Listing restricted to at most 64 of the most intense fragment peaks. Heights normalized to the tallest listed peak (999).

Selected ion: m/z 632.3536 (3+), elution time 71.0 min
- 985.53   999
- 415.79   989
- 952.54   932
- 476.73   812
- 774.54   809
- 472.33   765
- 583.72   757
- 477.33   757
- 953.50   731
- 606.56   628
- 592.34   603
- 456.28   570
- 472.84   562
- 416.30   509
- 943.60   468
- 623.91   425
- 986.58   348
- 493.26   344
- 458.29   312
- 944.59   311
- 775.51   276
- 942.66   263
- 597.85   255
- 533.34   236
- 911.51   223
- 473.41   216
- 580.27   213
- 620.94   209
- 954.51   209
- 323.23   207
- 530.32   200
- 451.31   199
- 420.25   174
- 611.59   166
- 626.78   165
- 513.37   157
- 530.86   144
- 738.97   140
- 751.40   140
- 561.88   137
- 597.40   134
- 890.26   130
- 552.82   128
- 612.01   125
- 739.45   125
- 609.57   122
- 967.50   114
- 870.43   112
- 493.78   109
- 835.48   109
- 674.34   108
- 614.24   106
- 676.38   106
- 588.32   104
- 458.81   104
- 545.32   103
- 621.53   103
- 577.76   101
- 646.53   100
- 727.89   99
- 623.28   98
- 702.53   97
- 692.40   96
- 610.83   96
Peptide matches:
1. (tmtpro)-HFLQIPGPTNVPDR (confidence 0.90)
Modified residues: a TMTpro tag on the N-terminus; Molecular formula: C80[13C]7H136N22[15N]2O23; Calculated monoisotopic mass: 1894.0386 Da; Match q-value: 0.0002; Source protein: Tritium exchange subunit (KY5_0746c, A0A291Q2R8); Precursor neutral mass: 1894.039 Da; Order not fixed by the main ion series: H1-L3, P6-R14
Interpreted peaks:
- 985.53   999 [unknown]
- 415.79   989 [b4^2]
- 952.54   932 [y9]
- 476.73   812 [y9^2]
- 774.54   809 [unknown]
- 472.33   765 [b5^2]
- 583.72   757 [unknown]
- 477.33   757 [unknown]
- 953.50   731 [unknown]
- 606.56   628 [unknown]
- 592.34   603 [unknown]
- 456.28   570 [unknown]
- 472.84   562 [unknown]
- 416.30   509 [unknown]
- 943.60   468 [b5]
- 623.91   425 [unknown]
- 986.58   348 [unknown]
- 493.26   344 [unknown]
- 458.29   312 [unknown]
- 944.59   311 [b5+i]
- 775.51   276 [unknown]
- 942.66   263 [unknown]
- 597.85   255 [unknown]
- 533.34   236 [y10^2]
- 911.51   223 [unknown]
- 473.41   216 [unknown]
- 580.27   213 [unknown]
- 620.94   209 [unknown]
- 954.51   209 [unknown]
- 323.23   207 [unknown]
- 530.32   200 [unknown]
- 451.31   199 [unknown]
- 420.25   174 [unknown]
- 611.59   166 [unknown]
- 626.78   165 [unknown]
- 513.37   157 [unknown]
- 530.86   144 [unknown]
- 738.97   140 [unknown]
- 751.40   140 [unknown]
- 561.88   137 [unknown]
- 597.40   134 [y11^2]
- 890.26   130 [unknown]
- 552.82   128 [unknown]
- 612.01   125 [unknown]
- 739.45   125 [unknown]
- 609.57   122 [unknown]
- 967.50   114 [unknown]
- 870.43   112 [unknown]
- 493.78   109 [unknown]
- 835.48   109 [unknown]
- 674.34   108 [a3]
- 614.24   106 [unknown]
- 676.38   106 [unknown]
- 588.32   104 [unknown]
- 458.81   104 [unknown]
- 545.32   103 [unknown]
- 621.53   103 [unknown]
- 577.76   101 [unknown]
- 646.53   100 [unknown]
- 727.89   99 [unknown]
- 623.28   98 [unknown]
- 702.53   97 [b3]
- 692.40   96 [unknown]
- 610.83   96 [unknown]

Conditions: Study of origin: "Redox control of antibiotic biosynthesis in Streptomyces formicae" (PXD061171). Species: Streptomyces formicae. Recorded for this sample: material: whole-cell biomass; medium: SFM agar; time: 5 days growth. The digestion used trypsin. Mass spectrometer: Orbitrap Eclipse. Fragmentation method: CID. Fragment m/z values are accurate only to about 0.5.